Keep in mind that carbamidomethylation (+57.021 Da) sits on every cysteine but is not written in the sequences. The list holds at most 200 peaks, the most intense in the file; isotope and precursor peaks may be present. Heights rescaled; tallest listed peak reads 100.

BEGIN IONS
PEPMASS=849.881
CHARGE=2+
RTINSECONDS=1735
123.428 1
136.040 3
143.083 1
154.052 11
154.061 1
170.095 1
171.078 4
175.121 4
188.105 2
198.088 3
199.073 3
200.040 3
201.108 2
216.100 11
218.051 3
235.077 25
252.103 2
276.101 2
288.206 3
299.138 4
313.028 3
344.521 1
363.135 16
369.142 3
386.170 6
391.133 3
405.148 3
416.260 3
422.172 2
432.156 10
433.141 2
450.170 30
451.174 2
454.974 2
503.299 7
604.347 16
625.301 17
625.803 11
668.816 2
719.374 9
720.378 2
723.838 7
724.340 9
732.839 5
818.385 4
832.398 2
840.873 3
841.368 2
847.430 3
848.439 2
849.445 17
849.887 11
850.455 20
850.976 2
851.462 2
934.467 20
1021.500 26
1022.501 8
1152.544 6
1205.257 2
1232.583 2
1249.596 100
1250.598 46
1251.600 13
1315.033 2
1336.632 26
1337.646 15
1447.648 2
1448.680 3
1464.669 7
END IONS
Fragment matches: 175.12 y1, 288.21 y2, 503.30 y4, 604.35 y5, 719.37 y6, 847.43 y7, 934.47 y8, 1021.50 y9, 1152.54 y10, 1249.60 y11, 625.30 y11^2, 1336.63 y12, 668.82 y12^2, 235.08 b2, 363.14 b3, 450.17 b4, 1447.65 y13-NH3, 723.84 y13-H2O^2, 724.34 y13-NH3^2, 171.08 b2-CH4SO, 299.14 b3-CH4SO, 386.17 b4-CH4SO, 432.16 b4-H2O, 433.14 b4-NH3, 422.17 a4, 840.87 precursor-H2O^2, 849.89 precursor^2, 188.11 int(QS-CO), 198.09 int(QS-H2O), 216.10 int(QS), 276.10 int(M[Oxidation]Q), 451.17 b4 13C, 625.80 y11^2 13C, 720.38 y6 13C, 841.37 precursor-H2O^2 13C, 848.44 y7 13C, 1022.50 y9 13C, 1250.60 y11 13C, 1251.60 y11 13C2, 1337.65 y12 13C
Ranking:
  SM[Oxidation]QSPMSSQDTSQLR, 99%
Monoisotopic mass: 1697.7349 Da | Intensity explained: 81% | Bond coverage: 12 of 14 | Protein: von Willebrand factor A domain-containing protein 5A (VWA5A, O00534) | Position in protein: 291-305

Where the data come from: Origin (species): Homo sapiens. For these spectra the fragmentation method was HCD.